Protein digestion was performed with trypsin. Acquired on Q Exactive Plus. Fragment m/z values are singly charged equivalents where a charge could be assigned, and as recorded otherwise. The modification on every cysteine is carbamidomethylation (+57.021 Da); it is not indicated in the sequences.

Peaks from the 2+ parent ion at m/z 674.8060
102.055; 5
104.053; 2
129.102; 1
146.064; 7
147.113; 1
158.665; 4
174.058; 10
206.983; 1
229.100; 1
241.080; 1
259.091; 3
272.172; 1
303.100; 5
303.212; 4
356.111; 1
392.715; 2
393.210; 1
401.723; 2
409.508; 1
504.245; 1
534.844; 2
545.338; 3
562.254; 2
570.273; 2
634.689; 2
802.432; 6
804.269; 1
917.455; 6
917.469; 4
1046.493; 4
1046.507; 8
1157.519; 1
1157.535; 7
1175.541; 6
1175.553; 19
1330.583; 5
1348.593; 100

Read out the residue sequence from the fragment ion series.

Precursor at m/z 674.8060 and 2+, hence neutral mass 1347.597 Da.

y series | from C-terminus | start H2O + H+ (19.018):
y1 147.113: +128.095 = K
y2 303.212: +156.099 = R
y4 545.338: +242.126 = maybe E + L/I, or K + N; order not shown
y6 802.432: +257.094 = maybe C(+57.02) + P, or E + Q; order not shown
y7 917.469: +115.037 = D
y8 1046.507: +129.038 = E
y9 1175.553: +129.046 = E
Mass difference, last y ion to MH+: 173.05 = M with the terminal +42.01

b ladder, starting at 1.007 for a proton, read from the N-terminus:
b1 174.058: +173.051 = M with the terminal +42.01
b2 303.100: +129.042 = E
b(n) 804.269: +501.169 = a stretch that the mass alone does not identify

That gives (+42.01)-MEED[gap 257.094][gap 242.126]RK; these steps do not settle the rest.

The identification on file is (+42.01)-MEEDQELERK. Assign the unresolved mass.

QE accounts for the 257.094 gap (calc. 257.101).
LE accounts for the 242.126 gap (calc. 242.127).
The whole peptide comes to 1347.598 Da, against 1347.597 measured.

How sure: 99%
Fragment annotation:
1348.593: precursor
1175.553: y9
174.058: b1
1046.507: y8
1157.535: y9-H2O
146.064: a1
802.432: y6
102.055: imm. E
303.100: b2
917.469: y7
303.212: y2
545.338: y4
392.715: y6-H2O++
104.053: imm. M
401.723: y6++
129.102: y1-H2O
804.269: b6
147.113: y1
393.210: y6-NH3++